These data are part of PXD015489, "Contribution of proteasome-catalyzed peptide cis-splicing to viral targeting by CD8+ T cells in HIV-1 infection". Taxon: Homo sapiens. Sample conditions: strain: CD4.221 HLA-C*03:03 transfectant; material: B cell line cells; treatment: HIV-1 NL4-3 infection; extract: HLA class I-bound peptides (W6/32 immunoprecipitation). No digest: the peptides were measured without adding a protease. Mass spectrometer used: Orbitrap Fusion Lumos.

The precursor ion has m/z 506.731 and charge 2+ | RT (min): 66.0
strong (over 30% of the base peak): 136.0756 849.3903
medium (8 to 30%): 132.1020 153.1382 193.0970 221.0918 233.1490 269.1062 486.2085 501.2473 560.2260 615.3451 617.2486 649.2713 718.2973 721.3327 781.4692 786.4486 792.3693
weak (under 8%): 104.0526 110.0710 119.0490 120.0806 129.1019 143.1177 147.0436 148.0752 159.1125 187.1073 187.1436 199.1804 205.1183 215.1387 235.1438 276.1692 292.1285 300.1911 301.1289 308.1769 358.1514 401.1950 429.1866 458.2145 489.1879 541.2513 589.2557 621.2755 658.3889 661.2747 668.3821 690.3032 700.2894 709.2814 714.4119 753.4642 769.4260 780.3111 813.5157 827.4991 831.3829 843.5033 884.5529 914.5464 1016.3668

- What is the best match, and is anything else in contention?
  YGAGYHMTL
Confidence: high

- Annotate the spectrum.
  imm(M): 104.0526
imm(H): 110.0710
y1: 132.1020
imm(Y): 136.0756
a2: 193.0970
y2-H2O: 215.1387
b2: 221.0918
y2: 233.1490
HM internal: 269.1062
b3: 292.1285
YH internal: 301.1289
GYH internal: 358.1514
AGYH internal: 429.1866
GYHM internal: 489.1879
y4: 501.2473
a6: 621.2755
b6: 649.2713
y6: 721.3327
b7: 780.3111
y7: 792.3693
y8-H2O: 831.3829
y8: 849.3903

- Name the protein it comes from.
  Phospholipid-transporting ATPase ABCA3 (ABCA3, Q99758), residues 754 to 762.

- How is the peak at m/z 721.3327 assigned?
  The signal at m/z 721.3327 corresponds to y6, namely the last 6 residues (GYHMTL), charge 1+.